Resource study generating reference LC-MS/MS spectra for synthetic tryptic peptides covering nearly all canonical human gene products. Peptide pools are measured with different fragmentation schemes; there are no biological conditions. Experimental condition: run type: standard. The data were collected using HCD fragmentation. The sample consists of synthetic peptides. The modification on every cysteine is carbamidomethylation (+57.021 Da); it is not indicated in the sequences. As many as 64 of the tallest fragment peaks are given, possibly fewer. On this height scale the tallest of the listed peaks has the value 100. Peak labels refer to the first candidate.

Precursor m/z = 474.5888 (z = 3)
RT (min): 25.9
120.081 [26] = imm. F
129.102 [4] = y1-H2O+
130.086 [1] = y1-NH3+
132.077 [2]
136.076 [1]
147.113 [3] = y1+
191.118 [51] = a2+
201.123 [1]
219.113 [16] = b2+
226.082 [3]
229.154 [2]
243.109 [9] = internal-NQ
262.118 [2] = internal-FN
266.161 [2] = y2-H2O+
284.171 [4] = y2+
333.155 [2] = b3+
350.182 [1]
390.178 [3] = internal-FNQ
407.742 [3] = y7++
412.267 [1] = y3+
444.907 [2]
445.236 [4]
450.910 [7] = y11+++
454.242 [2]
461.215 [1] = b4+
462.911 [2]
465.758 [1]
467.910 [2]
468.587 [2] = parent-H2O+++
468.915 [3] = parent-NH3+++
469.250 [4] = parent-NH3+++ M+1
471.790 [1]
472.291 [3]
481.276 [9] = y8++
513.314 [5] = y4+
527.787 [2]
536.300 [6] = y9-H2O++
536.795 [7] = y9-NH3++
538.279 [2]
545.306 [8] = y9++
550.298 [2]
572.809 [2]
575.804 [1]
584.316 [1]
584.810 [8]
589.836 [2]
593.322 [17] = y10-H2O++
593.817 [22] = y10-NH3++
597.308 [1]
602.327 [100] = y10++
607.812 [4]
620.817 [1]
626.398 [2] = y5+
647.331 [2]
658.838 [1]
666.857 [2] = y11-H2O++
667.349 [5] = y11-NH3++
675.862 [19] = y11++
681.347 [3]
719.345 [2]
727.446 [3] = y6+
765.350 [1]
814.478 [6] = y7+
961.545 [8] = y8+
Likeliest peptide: AFNQFSTLTKHK
Match confidence: 0.99
Calculated monoisotopic mass: 1420.7463 Da
Mass error: -1.2 ppm
Backbone bonds with an ion: 11 of 11
Order not shown by the fragments: none